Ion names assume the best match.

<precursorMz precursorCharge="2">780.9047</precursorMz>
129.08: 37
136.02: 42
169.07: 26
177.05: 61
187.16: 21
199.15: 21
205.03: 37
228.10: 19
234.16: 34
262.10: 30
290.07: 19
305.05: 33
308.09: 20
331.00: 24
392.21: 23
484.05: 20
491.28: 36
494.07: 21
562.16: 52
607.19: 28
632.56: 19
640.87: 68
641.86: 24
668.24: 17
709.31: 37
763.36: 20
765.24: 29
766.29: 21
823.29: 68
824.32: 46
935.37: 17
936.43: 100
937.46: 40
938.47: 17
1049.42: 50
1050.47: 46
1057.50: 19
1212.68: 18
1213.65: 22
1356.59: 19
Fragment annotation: 129.08 = y1-H2O | 136.02 = imm(Y) | 177.05 = a2 | 187.16 = b2-H2O | 205.03 = b2 | 234.16 = y2 | 262.10 = b3 | 305.05 = y3 | 331.00 = b4-H2O | 484.05 = a5 | 491.28 = y5 | 494.07 = b5-H2O | 562.16 = y6 | 607.19 = b6-H2O | 709.31 = y7 | 823.29 = y8 | 824.32 = y8 M+1 | 936.43 = y9 | 937.46 = y9 M+1 | 1049.42 = y10 | 1212.68 = y11 | 1356.59 = y13
Top hit: GFGSYLLNFASVASK
Certainty: 99%
Lower-ranked matches: n/a
Modifications: none
Monoisotopic mass: 1559.7984 Da
Error: -2.3 ppm
Matched intensity: 66%
Cleavages seen: 11 of 14
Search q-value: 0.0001
Residues whose order the peaks leave open: G1-F2, S11-V12, S14-K15

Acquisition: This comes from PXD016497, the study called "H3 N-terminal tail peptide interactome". Derived from Xenopus laevis. The proteins underwent trypsin digestion. The instrument was Orbitrap Fusion, and the fragmentation method was HCD. The fragment scans are low resolution (about ±0.5 m/z).